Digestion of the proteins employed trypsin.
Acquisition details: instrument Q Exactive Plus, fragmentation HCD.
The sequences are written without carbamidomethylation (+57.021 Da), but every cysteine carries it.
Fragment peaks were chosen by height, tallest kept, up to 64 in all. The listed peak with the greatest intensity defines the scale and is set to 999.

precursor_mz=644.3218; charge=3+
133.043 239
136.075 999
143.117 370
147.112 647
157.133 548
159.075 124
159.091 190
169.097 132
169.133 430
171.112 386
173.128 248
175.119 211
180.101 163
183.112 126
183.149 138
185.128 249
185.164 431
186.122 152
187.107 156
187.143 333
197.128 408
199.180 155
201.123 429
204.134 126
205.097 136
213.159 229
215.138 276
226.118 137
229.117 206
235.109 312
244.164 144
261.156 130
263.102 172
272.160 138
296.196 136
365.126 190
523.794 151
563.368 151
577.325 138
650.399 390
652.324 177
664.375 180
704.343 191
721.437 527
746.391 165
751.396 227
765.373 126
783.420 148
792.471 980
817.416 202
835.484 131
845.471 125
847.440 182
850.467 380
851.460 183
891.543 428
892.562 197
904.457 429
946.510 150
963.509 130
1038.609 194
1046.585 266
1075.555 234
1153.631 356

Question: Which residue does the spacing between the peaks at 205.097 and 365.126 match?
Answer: It works out to 160.029, which fits cysteine (C) with carbamidomethylation (residue mass 160.031).

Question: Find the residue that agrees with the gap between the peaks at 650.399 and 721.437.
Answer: A gap of 71.038 fits alanine (A), residue mass 71.037.

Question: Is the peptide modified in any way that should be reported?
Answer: No.

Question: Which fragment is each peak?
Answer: 147.112: y1 +K, 563.368: y4 +FIR, 650.399: y5 +S, 721.437: y6 +A, 792.471: y7 +A, 891.543: y8 +V, 1038.609: y9 +F, 1153.631: y10 +D, 577.325: y10(2+), 205.097: b2 +FG, 365.126: b3 +C, 133.043: imm. C(cam)

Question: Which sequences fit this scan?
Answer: FGCEQGVDFVAASFIRK, 0.99

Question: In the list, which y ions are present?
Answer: y1, y4, y5, y6, y7, y8, y9 and y10.

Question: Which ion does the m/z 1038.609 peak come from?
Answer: The ion y9 accounts for m/z 1038.609: the last 9 residues (FVAASFIRK), charge 1+.

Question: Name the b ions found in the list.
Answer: b2 and b3.

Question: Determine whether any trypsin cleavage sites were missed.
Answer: Uncut after R16; total 1.